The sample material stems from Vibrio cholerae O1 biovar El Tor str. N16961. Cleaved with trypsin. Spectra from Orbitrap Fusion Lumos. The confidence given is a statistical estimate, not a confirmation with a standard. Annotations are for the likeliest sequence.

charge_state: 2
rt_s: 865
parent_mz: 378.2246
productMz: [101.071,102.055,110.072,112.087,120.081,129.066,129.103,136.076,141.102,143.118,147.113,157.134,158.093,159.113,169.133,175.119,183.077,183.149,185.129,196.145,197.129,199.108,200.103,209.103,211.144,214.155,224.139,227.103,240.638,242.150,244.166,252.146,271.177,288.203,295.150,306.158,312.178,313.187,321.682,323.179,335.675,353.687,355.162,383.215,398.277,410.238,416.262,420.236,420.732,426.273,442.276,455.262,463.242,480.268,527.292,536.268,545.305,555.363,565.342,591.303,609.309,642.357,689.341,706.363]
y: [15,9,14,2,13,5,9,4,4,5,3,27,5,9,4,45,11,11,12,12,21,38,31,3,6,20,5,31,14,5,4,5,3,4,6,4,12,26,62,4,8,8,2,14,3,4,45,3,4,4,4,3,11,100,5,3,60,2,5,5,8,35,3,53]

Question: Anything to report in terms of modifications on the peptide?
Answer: None.

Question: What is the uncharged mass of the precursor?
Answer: 754.435 Da; that is (m/z − 1.00728) times 2.

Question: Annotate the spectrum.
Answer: y1 at 175.119, y2 at 288.203, y4 at 416.262, y5 at 545.305, y6 at 642.357, y6^2+ at 321.682, b2 at 211.144, y1-NH3 at 158.093, y2-NH3 at 271.177, y5-H2O at 527.292, a2 at 183.149, int. GAL at 242.150, int. PEGA at 355.162, E immonium at 102.055, R-NH3 immonium at 112.087

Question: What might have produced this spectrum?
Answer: LPEGALR, probability 0.99
Probably co-isolated: LAQLPEPAHR (3+, m/z 377.88): b2 at 185.129, y2 at 312.178, b3 at 313.187, y3 at 383.215, b4 at 426.273, y4 at 480.268, y5 at 609.309, y6 at 706.363